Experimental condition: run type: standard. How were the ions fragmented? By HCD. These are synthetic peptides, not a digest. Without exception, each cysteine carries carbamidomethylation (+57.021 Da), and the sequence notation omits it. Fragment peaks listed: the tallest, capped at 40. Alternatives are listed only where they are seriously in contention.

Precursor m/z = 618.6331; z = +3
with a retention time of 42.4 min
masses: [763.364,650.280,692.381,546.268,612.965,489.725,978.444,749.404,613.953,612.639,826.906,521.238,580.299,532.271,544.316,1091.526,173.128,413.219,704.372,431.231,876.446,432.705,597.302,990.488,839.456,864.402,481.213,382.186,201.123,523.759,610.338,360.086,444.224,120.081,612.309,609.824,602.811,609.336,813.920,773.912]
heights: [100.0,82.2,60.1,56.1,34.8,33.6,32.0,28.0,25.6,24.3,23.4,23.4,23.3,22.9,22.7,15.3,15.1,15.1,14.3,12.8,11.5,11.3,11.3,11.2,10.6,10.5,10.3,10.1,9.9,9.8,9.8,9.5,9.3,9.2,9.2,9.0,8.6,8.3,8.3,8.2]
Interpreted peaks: 521.238 [y(4)], 650.280 [y(5)], 763.364 [y(6)], 382.186 [y(6)²⁺], 876.446 [y(7)], 990.488 [y(8)], 704.372 [b(6)], 864.402 [b(7)], 432.705 [b(7)²⁺], 978.444 [b(8)], 489.725 [b(8)²⁺], 1091.526 [b(9)], 546.268 [b(9)²⁺], 602.811 [b(10)²⁺], 481.213 [b(8)-NH3²⁺], 120.081 [F immonium]
Proposed peptide: ALRSEFCNLLEMNEK
Match confidence: 0.90
Other contenders: n/a
Modifications: only the fixed ones
Molecular formula: C78H128N22O26S2
Theoretical neutral mass: 1852.8812 Da
Explained intensity: 51%